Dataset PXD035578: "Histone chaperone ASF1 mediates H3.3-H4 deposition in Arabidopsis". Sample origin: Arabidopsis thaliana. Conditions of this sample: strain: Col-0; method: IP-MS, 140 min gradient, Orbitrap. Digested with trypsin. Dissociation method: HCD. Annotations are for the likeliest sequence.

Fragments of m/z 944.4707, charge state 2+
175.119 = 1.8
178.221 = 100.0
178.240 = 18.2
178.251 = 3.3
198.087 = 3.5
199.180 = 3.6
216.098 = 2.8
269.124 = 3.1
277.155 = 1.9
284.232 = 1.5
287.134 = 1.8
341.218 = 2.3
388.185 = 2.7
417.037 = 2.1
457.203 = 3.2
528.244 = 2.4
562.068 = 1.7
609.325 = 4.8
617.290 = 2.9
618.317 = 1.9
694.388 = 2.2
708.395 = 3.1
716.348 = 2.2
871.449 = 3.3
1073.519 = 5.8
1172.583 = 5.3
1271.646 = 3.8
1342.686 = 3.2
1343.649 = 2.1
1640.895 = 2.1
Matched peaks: y5 609.325, y6 +V 708.395, y7 +Y 871.449, y9 +SD 1073.519, y10 +V 1172.583, y11 +V 1271.646, y12 +A 1342.686, b2 +(+57.02)-AS 216.098, b3 +A 287.134, b4 +T 388.185, b7 +SAA 617.290, b8 +V 716.348, b2-18 198.087, b3-18 269.124, b5-18 457.203, b6-18 528.244, int AAVV 341.218
What it could be:
* (+57.02)-ASATSAAVVSDYVGYLEK (0.75)
* anything else (0.25)
Precursor neutral mass: 1886.927 Da